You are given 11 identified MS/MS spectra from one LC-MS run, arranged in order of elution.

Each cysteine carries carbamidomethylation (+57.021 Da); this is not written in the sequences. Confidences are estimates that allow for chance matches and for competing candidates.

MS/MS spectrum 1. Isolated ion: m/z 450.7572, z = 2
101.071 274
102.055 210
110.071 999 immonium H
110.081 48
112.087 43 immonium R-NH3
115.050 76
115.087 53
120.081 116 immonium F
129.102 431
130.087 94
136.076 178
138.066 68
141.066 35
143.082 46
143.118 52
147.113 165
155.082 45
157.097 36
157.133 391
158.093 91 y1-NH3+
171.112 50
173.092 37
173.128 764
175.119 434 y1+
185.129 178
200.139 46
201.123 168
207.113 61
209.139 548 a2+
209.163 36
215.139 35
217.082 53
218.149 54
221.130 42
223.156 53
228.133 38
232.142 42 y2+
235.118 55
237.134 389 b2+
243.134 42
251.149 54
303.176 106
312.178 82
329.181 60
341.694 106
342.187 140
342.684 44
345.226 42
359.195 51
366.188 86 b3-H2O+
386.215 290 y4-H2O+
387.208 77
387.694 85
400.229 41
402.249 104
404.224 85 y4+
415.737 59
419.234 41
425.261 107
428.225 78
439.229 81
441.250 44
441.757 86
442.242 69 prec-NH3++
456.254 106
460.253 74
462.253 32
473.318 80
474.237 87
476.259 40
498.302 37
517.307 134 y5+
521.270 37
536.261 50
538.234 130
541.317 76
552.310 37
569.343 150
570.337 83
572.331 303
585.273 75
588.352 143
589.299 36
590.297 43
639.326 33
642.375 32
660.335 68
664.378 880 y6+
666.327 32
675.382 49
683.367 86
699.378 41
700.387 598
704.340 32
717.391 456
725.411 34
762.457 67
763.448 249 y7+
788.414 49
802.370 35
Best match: HVFLATGR (very strong, 99%)
Chemical formula: C41H65N13O10
Intensity explained: 34%
Cleavages seen: 6 of 7
Precursor neutral mass: 899.500 Da

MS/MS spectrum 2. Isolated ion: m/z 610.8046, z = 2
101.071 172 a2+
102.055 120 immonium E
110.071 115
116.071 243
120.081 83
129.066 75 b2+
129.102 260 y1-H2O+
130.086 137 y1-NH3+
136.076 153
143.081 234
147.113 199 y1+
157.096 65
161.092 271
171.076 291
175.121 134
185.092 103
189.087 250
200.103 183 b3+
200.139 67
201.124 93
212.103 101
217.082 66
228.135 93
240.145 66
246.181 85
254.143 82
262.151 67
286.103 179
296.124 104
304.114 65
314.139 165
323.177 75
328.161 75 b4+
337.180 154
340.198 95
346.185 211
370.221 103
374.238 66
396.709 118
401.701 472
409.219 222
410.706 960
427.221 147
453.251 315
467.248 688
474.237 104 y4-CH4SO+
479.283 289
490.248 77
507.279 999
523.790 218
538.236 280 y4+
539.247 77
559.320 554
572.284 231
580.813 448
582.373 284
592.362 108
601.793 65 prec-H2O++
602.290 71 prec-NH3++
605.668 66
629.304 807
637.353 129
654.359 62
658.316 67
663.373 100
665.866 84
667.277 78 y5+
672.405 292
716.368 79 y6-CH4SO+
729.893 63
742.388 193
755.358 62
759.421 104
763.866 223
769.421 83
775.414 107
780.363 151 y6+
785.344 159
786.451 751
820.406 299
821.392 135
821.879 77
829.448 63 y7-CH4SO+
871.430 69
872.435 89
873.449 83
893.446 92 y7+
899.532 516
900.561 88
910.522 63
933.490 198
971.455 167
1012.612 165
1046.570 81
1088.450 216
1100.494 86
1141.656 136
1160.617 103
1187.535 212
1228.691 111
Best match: AGAQLLEPM(+15.99)M(+15.99)K (strong, 90%)
Chemical formula: C51H89N13O17S2
Intensity explained: 12%
Cleavages seen: 7 of 10
Precursor neutral mass: 1219.595 Da
Probable co-eluting peptide: RVNHPSEILNIGQQVK, charge 3, m/z 611.34; its peaks: 246.181 -> y2+, 370.221 -> b3+, 374.238 -> y3+, 507.279 -> b4+, 559.320 -> y5+, 672.405 -> y6+, 786.451 -> y7+, 820.406 -> b7+, 899.532 -> y8+, 933.490 -> b8+, 1012.612 -> y9+, 1046.570 -> b9+, 1141.656 -> y10+, 1160.617 -> b10+, 1228.691 -> y11+

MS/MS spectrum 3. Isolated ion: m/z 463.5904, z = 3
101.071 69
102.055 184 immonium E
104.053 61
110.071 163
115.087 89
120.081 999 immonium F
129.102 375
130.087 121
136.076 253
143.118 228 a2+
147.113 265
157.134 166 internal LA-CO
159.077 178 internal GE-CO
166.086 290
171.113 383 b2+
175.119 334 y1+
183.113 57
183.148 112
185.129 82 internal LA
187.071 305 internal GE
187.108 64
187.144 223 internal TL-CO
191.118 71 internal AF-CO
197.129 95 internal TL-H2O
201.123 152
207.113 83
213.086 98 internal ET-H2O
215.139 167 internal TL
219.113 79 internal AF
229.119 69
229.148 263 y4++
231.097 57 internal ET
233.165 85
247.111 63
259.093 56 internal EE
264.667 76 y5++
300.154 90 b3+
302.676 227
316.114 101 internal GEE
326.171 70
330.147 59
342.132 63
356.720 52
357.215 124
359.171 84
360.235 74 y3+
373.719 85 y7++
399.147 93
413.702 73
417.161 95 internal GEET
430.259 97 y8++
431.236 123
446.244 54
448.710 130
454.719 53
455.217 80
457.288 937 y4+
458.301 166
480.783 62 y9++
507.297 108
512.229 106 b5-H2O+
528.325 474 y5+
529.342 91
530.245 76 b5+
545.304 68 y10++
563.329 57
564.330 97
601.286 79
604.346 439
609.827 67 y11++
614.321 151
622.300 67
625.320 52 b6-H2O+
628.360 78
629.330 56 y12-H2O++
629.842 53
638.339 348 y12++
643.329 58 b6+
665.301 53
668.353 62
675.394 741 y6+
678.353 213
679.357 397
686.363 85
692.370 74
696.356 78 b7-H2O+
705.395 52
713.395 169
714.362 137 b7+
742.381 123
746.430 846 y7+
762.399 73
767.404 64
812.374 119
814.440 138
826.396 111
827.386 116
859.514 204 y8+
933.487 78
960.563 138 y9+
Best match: LGEETLAFAPGKR (very strong, 99%)
Chemical formula: C62H101N17O19
Intensity explained: 56%
Cleavages seen: 11 of 12
Precursor neutral mass: 1387.749 Da
Probable co-eluting peptide: VEKVPMTPGGFVK, charge 3, m/z 463.59; its peaks: 147.113 -> y1+, 229.119 -> b2+, 357.215 -> b3+, 604.346 -> y6+, 705.395 -> y7+, 933.487 -> y9+

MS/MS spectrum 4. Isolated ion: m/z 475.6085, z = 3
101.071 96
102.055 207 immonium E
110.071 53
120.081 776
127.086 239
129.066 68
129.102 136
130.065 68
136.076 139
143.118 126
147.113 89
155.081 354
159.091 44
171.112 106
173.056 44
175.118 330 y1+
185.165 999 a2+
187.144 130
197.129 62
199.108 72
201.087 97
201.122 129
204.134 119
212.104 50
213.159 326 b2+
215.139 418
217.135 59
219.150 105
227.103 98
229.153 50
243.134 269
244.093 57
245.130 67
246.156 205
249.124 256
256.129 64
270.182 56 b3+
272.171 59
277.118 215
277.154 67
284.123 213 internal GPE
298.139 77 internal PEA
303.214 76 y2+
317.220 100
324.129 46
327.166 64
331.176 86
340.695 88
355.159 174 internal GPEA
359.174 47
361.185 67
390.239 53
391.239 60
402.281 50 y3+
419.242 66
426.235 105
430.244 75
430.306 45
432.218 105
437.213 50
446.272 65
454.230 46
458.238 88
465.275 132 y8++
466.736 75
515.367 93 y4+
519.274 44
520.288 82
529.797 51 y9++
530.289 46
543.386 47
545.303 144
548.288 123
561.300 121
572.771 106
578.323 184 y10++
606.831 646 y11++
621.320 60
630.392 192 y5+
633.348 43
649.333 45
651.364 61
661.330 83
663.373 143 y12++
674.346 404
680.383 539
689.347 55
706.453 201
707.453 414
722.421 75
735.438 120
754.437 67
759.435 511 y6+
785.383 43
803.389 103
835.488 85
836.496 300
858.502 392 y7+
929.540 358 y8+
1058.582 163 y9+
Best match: VLGPEAVEDLVKR (very strong, 99%)
Chemical formula: C63H109N17O20
Intensity explained: 36%
Cleavages seen: 12 of 12
Precursor neutral mass: 1423.804 Da
Probable co-eluting peptide: IEYLLIGK, charge 2, m/z 474.79; its peaks: 147.113 -> y1+, 204.134 -> y2+, 243.134 -> b2+, 317.220 -> y3+, 543.386 -> y5+, 706.453 -> y6+, 835.488 -> y7+

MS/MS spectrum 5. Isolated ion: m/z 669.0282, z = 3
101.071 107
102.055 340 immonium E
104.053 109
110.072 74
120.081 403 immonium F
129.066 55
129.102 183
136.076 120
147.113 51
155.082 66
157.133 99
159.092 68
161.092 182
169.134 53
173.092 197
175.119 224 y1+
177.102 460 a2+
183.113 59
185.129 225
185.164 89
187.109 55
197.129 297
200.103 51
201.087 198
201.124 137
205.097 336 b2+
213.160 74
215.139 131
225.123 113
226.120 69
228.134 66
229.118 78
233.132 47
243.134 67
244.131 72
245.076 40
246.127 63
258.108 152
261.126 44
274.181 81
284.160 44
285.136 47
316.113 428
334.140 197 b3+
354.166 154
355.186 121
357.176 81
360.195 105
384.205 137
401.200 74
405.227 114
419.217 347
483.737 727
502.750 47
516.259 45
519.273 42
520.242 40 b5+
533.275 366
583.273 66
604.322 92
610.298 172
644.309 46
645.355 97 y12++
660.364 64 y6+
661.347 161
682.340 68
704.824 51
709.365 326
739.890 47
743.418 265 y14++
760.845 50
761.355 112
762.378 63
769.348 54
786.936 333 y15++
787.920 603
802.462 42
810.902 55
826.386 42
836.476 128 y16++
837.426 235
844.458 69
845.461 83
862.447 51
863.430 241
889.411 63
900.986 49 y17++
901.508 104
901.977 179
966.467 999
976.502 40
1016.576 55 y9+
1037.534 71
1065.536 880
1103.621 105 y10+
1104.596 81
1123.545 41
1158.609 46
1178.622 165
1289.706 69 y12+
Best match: GFEVSPVSVSDLKETAALR (very strong, 99%)
Chemical formula: C88H145N23O30
Intensity explained: 21%
Cleavages seen: 9 of 18
Precursor neutral mass: 2004.063 Da
Probable co-eluting peptide: HFVPEVQEVIAA, charge 2, m/z 669.86; its peaks: 161.092 -> y2+, 285.136 -> b2+, 384.205 -> b3+, 610.298 -> b5+, 709.365 -> b6+, 837.426 -> b7+, 966.467 -> b8+, 1065.536 -> b9+, 1178.622 -> b10+

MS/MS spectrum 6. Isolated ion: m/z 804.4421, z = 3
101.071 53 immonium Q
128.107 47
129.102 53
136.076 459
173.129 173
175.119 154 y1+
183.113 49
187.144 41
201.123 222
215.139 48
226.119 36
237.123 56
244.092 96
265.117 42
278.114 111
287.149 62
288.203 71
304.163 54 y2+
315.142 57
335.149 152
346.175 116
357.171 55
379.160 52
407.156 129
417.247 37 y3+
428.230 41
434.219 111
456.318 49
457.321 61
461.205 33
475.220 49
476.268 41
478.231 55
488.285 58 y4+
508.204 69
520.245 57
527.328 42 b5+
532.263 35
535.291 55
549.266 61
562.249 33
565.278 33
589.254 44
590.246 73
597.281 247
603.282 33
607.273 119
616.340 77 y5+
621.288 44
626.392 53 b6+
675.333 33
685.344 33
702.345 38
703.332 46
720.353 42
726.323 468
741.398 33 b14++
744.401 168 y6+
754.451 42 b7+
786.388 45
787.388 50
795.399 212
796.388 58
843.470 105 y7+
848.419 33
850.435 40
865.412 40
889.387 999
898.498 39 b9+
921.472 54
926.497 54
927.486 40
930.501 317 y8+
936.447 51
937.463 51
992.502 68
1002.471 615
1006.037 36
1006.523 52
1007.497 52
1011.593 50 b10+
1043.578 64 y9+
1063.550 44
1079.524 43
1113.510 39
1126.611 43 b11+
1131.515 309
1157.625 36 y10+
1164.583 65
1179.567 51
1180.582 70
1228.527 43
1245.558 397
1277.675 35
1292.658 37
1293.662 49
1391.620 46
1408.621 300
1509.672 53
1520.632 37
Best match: KLDGLVQSGLDQNLSVQQAIER (strong, 90%)
Chemical formula: C102H175N31O36
Intensity explained: 15%
Cleavages seen: 16 of 21
Precursor neutral mass: 2410.304 Da
Probable co-eluting peptide: VTYNELYEYVCR, charge 2, m/z 804.87; its peaks: 201.123 -> b2+, 335.149 -> y2+, 434.219 -> y3+, 478.231 -> b4+, 597.281 -> y4+, 607.273 -> b5+, 720.353 -> b6+, 726.323 -> y5+, 889.387 -> y6+, 1002.471 -> y7+, 1131.515 -> y8+, 1245.558 -> y9+, 1408.621 -> y10+, 1509.672 -> y11+

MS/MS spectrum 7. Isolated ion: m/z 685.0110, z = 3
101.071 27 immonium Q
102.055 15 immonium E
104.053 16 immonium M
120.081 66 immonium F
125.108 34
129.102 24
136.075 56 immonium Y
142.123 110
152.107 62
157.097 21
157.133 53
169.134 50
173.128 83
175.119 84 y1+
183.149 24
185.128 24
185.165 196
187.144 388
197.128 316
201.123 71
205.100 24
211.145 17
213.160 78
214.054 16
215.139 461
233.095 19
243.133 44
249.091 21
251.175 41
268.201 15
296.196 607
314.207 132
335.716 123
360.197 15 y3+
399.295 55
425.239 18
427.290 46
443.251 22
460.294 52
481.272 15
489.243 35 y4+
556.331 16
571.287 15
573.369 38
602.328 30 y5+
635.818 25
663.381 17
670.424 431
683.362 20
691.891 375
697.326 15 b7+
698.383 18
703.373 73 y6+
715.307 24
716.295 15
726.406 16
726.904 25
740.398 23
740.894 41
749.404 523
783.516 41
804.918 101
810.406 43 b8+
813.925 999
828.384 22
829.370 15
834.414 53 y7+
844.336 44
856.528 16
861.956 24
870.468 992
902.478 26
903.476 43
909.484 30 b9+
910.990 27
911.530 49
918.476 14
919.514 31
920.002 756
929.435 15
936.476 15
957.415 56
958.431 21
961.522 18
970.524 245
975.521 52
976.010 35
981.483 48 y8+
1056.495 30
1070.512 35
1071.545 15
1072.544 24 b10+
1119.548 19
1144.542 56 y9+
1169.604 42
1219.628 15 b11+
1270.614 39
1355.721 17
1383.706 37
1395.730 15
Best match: KDGQPGNLVYFMTIENAR (strong, 90%)
Chemical formula: C90H141N25O28S
Intensity explained: 7%
Cleavages seen: 10 of 17
Precursor neutral mass: 2052.011 Da

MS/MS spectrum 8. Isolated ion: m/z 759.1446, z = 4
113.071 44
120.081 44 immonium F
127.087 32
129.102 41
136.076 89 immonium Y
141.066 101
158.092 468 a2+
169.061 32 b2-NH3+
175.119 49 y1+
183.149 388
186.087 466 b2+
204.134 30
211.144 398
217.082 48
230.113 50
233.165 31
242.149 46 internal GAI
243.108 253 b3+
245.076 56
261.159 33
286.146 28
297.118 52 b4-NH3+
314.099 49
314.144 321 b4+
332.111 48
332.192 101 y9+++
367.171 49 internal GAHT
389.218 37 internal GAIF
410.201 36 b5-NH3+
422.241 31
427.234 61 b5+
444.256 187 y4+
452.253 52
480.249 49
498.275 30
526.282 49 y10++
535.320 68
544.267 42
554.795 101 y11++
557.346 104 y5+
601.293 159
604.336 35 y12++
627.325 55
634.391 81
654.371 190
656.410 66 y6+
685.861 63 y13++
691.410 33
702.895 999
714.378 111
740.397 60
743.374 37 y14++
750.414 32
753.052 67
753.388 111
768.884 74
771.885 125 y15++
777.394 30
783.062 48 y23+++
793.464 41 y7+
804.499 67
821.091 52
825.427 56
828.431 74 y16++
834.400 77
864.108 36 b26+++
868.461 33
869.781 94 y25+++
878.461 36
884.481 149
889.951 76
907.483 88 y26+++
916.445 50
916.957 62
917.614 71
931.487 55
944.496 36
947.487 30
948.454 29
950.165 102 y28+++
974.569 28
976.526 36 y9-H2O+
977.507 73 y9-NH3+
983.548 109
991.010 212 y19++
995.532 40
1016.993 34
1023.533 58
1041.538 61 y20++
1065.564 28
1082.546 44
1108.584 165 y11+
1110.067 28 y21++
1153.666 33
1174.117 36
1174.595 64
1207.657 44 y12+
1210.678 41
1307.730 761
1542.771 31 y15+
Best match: NAGAIFIGAHTPEVIGDYVGGSNHVLPTAR (very strong, 99%)
Chemical formula: C135H209N39O41
Intensity explained: 41%
Cleavages seen: 21 of 29
Precursor neutral mass: 3032.549 Da

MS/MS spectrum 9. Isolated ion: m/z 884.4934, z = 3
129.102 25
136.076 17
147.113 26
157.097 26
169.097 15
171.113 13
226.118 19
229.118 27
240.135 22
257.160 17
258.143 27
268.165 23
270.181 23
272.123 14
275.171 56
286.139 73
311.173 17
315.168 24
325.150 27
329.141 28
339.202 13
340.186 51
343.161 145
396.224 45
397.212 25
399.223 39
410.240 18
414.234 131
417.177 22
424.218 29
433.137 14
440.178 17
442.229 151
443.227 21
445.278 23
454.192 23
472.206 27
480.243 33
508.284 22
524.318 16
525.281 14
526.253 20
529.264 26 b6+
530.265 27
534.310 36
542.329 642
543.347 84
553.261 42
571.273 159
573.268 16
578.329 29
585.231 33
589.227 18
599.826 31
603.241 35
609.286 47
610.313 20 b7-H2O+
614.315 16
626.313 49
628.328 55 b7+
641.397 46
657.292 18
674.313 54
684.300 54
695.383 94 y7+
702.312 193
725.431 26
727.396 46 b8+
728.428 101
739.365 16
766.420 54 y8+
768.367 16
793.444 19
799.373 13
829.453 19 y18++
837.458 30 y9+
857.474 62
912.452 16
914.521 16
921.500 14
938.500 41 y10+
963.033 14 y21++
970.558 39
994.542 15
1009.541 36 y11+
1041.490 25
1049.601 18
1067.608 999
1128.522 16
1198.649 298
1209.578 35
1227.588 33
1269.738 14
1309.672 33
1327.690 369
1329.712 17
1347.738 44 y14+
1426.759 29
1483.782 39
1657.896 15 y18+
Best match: ALDSAAVVPAVPAAAPQLATAAPASPAPR (strong, 90%)
Chemical formula: C118H195N33O36
Intensity explained: 8%
Cleavages seen: 10 of 28
Precursor neutral mass: 2650.458 Da
Probable co-eluting peptide: GDLGVEMPLESVPGIQK, charge 2, m/z 884.96; its peaks: 147.113 -> y1+, 275.171 -> y2+, 286.139 -> b3+, 343.161 -> b4+, 442.229 -> b5+, 445.278 -> y4+, 542.329 -> y5+, 571.273 -> b6+, 641.397 -> y6+, 702.312 -> b7+, 728.428 -> y7+, 857.474 -> y8+, 912.452 -> b9+, 970.558 -> y9+, 1041.490 -> b10+, 1067.608 -> y10+, 1128.522 -> b11+, 1198.649 -> y11+, 1227.588 -> b12+, 1327.690 -> y12+, 1426.759 -> y13+, 1483.782 -> y14+

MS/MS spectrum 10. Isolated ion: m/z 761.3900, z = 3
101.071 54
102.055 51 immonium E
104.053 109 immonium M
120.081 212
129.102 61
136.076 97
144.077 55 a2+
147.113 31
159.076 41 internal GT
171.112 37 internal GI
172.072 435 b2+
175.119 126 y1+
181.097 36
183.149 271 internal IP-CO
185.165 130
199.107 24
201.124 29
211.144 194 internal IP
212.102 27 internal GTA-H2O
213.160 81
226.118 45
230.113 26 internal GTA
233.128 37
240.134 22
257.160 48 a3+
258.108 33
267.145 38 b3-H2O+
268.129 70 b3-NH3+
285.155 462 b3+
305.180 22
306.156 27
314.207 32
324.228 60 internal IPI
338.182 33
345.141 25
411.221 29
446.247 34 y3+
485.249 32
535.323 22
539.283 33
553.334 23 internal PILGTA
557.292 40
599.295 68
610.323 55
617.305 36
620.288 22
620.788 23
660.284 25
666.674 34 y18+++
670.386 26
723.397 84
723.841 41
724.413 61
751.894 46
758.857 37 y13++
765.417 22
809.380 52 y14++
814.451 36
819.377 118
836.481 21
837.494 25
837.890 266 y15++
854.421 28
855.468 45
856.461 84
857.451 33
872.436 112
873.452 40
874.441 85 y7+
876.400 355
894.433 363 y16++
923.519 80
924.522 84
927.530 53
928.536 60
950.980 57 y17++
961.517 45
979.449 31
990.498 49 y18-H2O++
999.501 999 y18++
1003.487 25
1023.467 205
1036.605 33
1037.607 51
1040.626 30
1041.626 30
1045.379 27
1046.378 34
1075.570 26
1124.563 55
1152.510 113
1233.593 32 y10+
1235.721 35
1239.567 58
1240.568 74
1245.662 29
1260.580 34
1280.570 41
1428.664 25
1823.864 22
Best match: NGIPILGTAPDMIDLAEDRDR (very strong, 99%)
Chemical formula: C96H160N28O34S
Intensity explained: 51%
Cleavages seen: 11 of 20
Precursor neutral mass: 2281.148 Da
Probable co-eluting peptide: IVTAGDLSDMQEFGGYNFYR, charge 3, m/z 761.68; its peaks: 213.160 -> b2+, 314.207 -> b3+, 338.182 -> y2+, 485.249 -> y3+, 557.292 -> b6+, 599.295 -> y4+, 819.377 -> y6+, 872.436 -> b9+, 876.400 -> y7+, 1023.467 -> y8+, 1152.510 -> y9+, 1260.580 -> b12+, 1280.570 -> y10+

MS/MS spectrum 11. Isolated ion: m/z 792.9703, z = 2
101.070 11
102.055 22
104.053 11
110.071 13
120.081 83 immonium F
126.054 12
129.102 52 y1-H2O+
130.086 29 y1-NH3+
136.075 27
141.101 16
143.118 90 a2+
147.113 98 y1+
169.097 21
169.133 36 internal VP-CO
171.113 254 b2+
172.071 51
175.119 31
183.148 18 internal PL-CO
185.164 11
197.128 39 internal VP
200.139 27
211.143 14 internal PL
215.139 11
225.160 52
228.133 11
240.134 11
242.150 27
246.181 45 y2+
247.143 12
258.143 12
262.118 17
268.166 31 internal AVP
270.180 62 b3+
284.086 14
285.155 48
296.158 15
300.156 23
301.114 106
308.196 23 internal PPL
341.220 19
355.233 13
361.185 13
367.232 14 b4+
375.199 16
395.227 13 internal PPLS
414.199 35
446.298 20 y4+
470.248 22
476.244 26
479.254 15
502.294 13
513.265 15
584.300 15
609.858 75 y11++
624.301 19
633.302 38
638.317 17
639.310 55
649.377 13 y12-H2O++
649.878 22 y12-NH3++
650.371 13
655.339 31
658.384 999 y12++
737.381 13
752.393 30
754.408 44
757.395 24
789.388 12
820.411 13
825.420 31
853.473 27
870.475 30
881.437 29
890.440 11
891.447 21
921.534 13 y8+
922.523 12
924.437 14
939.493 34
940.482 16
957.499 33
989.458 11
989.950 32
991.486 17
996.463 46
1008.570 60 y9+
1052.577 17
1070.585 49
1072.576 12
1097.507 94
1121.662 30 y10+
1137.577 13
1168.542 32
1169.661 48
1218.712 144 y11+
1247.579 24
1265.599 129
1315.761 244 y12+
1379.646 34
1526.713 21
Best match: VAVPPLSNTFISLVK (very strong, 99%)
Chemical formula: C75H125N17O20
Intensity explained: 56%
Cleavages seen: 9 of 14
Precursor neutral mass: 1583.926 Da
Probable co-eluting peptide: NGEIVAAVVFNPATDELYTAER, charge 3, m/z 793.73; its peaks: 172.071 -> b2+, 175.119 -> y1+, 301.114 -> b3+, 375.199 -> y3+, 414.199 -> b4+, 476.244 -> y4+, 513.265 -> b5+, 584.300 -> b6+, 639.310 -> y5+, 655.339 -> b7+, 752.393 -> y6+, 754.408 -> b8+, 853.473 -> b9+, 881.437 -> y7+, 996.463 -> y8+, 1097.507 -> y9+, 1168.542 -> y10+, 1265.599 -> y11+, 1379.646 -> y12+, 1526.713 -> y13+

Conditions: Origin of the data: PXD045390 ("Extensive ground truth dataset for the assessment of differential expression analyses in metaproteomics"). The protein sample was treated with trypsin for digestion. Fragmentation was carried out by HCD, with Orbitrap Exploris 480 as the instrument.